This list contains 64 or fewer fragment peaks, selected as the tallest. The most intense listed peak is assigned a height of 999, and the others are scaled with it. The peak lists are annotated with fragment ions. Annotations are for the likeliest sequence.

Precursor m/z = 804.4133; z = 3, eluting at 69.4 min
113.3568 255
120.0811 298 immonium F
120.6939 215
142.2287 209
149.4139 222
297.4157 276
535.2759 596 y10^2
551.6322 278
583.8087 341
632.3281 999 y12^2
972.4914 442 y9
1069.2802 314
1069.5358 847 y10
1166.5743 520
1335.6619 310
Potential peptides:
1) IPMTPTSSFVSPPPPTASPHSNR(+6) - toss-up

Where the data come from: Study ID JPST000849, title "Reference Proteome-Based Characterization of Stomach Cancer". Species sampled: Homo sapiens. Sample details: strain: SNU-1; material: cells; health: stomach cancer; fraction: fraction 7. The digest was prepared with trypsin. Data were collected with HCD fragmentation on Q Exactive.